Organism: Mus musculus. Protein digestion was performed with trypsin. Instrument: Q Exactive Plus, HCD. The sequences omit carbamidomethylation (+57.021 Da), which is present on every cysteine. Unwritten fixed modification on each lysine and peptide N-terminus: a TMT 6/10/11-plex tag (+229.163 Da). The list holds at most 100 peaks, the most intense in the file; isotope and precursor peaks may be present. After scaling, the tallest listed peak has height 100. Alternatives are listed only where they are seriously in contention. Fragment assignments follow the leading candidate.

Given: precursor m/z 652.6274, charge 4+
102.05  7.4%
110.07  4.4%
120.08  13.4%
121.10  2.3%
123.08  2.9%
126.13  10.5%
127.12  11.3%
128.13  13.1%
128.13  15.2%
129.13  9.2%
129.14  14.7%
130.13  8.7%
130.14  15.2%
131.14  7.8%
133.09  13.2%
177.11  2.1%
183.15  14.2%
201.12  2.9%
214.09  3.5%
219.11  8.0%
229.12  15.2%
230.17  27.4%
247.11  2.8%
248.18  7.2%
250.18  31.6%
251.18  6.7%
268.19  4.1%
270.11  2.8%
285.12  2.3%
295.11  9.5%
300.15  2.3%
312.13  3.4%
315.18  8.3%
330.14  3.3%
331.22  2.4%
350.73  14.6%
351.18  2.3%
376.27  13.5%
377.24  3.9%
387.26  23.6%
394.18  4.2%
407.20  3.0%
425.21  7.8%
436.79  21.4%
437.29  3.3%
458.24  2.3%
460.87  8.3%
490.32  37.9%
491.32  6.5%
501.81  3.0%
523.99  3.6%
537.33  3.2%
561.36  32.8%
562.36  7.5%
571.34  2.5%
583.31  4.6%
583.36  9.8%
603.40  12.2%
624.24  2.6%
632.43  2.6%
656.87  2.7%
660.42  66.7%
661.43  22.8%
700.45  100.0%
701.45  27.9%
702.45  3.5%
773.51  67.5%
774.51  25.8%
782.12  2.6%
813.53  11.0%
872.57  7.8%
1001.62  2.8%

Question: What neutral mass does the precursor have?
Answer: Result 2606.480 Da; calc: (m/z − 1.00728) × 4.

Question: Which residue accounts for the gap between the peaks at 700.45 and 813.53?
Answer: Gap of 113.08 observed, consistent with residue mass 113.08 for leucine or isoleucine (L/I).

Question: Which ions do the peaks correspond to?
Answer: 102.05 [imm E] | 120.08 [imm F] | 126.13 [tag reporter] | 127.12 [tag reporter] | 128.13 [tag reporter] | 128.13 [tag reporter] | 129.13 [tag reporter] | 129.14 [tag reporter] | 130.13 [tag reporter] | 130.14 [tag reporter] | 131.14 [tag reporter] | 201.12 [internal VE-CO] | 219.11 [internal M(+15.99)V-CO] | 229.12 [internal VE] | 230.17 [whole tag] | 247.11 [internal M(+15.99)V] | 295.11 [internal FM(+15.99)] | 300.15 [internal VEA] | 350.73 [y4++] | 376.27 [y1] | 377.24 [b1] | 394.18 [internal FM(+15.99)V] | 490.32 [b2] | 491.32 [b2 M+1] | 561.36 [b3] | 562.36 [b3 M+1] | 603.40 [y3] | 632.43 [a4] | 660.42 [b4] | 661.43 [b4 M+1] | 700.45 [y4] | 701.45 [y4 M+1] | 702.45 [y4 M+2] | 773.51 [b5] | 774.51 [b5 M+1] | 813.53 [y5] | 872.57 [b6] | 1001.62 [b7]

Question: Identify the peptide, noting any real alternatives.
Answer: FLAVIVEASGGGAFM(+15.99)VLPLNK
How sure: almost certain, 99%

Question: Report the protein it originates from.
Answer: Coronin-1B (Coro1b, Q9WUM3), residues 47 to 67.

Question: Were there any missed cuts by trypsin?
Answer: Count: 0.

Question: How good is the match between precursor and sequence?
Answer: Since the calculated m/z is 652.6301, the error works out to -4.1 ppm.